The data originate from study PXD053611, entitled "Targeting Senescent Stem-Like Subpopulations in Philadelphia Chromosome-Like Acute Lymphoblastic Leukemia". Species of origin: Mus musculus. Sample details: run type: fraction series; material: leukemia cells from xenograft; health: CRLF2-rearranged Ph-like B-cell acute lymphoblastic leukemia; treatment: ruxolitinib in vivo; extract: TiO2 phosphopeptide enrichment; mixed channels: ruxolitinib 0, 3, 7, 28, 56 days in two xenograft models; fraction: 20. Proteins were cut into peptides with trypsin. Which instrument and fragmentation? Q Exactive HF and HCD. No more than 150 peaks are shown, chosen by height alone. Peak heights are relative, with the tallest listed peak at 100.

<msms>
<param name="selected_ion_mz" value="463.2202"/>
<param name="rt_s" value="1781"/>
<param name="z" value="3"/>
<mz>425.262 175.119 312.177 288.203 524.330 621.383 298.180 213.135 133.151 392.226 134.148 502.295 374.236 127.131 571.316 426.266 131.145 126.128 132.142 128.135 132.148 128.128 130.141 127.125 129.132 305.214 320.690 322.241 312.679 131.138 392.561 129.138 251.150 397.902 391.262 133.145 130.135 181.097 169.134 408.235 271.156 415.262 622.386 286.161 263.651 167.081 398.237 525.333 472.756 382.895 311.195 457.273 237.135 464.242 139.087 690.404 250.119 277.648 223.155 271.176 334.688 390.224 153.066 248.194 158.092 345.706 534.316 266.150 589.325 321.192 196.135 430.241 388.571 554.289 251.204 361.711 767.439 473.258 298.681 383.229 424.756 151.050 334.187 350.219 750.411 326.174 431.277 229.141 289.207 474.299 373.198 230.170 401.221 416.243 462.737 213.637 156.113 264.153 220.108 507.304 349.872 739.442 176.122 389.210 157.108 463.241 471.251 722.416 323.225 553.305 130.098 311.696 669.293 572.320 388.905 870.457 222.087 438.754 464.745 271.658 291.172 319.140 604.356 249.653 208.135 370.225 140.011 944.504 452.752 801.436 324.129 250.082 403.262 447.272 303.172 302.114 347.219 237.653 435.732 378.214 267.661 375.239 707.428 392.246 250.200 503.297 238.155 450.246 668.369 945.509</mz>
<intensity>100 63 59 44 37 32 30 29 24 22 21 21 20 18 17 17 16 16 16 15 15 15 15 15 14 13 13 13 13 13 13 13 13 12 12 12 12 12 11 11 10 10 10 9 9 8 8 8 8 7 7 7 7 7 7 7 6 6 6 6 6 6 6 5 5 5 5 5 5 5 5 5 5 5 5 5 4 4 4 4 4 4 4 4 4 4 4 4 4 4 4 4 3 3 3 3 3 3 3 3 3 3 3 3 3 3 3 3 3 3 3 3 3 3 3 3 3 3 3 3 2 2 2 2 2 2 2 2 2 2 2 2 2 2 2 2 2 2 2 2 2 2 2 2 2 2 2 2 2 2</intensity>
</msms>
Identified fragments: [(175.119, "y1 +R"), (288.203, "y2 +L"), (425.262, "y3 +H"), (213.135, "y3(2+)"), (524.330, "y4 +V"), (621.383, "y5 +P"), (311.195, "y5(2+)"), (157.108, "y1-H2O"), (158.092, "y1-NH3"), (271.176, "y2-NH3"), (408.235, "y3-NH3"), (507.304, "y4-NH3"), (604.356, "y5-NH3"), (690.404, "y6-H3PO4"), (345.706, "y6-H3PO4(2+)"), (502.295, "b2-H3PO4"), (669.293, "b3-H3PO4"), (223.155, "int(HL-CO)"), (237.135, "int(VH)"), (251.150, "int(HL)"), (334.187, "int(PVH)"), (350.219, "int(VHL)"), (447.272, "int(PVHL)"), (305.214, "cleaved tag"), (126.128, "reporter"), (127.125, "reporter"), (127.131, "reporter"), (128.128, "reporter"), (128.135, "reporter"), (129.132, "reporter"), (129.138, "reporter"), (130.135, "reporter"), (130.141, "reporter"), (131.138, "reporter"), (131.145, "reporter"), (132.142, "reporter"), (132.148, "reporter"), (133.145, "reporter"), (133.151, "reporter"), (134.148, "reporter"), (176.122, "y1 13C"), (213.637, "y3(2+) 13C"), (289.207, "y2 13C"), (311.696, "y5(2+) 13C"), (426.266, "y3 13C"), (503.297, "b2-H3PO4 13C"), (525.333, "y4 13C"), (622.386, "y5 13C")]
Peptide: (+304.21)-S(+79.97)QS(+79.97)PVHLR
Est. probability: 99%
Runners-up: none in contention
Molecular formula: C47[13C]7H93N15[15N]2O21P2 | Bonds covered: 5 of 7 | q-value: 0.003 | Species: Mus musculus | Neutral mass: 1386.639 Da